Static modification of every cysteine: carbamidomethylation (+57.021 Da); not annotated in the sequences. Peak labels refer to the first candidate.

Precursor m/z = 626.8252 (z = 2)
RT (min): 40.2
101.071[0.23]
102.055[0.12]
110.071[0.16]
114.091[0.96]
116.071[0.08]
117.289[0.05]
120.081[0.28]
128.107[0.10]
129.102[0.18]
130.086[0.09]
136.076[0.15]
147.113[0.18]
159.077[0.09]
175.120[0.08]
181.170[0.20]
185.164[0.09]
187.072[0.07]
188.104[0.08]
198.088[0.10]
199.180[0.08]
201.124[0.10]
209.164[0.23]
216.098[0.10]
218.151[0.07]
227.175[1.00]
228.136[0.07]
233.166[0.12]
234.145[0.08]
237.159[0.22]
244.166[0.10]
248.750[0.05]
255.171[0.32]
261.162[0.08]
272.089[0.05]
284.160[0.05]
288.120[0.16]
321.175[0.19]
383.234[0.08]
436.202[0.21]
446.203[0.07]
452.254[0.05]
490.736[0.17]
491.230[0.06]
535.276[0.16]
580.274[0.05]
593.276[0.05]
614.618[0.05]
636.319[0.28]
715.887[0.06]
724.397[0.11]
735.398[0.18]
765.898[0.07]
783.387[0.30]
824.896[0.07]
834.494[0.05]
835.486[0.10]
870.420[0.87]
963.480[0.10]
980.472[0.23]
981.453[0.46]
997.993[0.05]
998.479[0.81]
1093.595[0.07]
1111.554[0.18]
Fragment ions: imm. Q = 101.07, a1 = 114.09, imm. F = 120.08, y1-H2O = 129.10, y1-NH3 = 130.09, y1 = 147.11, internal QS-CO = 188.10, internal QS-H2O = 198.09, internal TV = 201.12, internal QS = 216.10, a2 = 227.18, y2 = 234.15, b2-H2O = 237.16, b2 = 255.17, y3 = 321.18, y4 = 436.20, b4-H2O = 452.25, y9-H2O 2+ = 490.74, y9-NH3 2+ = 491.23, y5 = 535.28, y6 = 636.32, y7 = 783.39, y8 = 870.42, y9-H2O = 980.47, y9-NH3 = 981.45, y9 = 998.48, y10 = 1111.55
Peptide call: (ac)-VLQSFTVDSSK, high
PTMs: acetylation on the N-terminus | Chemical formula: C55H89N13O20 | Calculated monoisotopic mass: 1251.6347 Da | Taxon: Homo sapiens | Residues the ladder does not order: none

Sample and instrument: The sample is from Homo sapiens. Digested with trypsin. For these spectra the fragmentation method was HCD.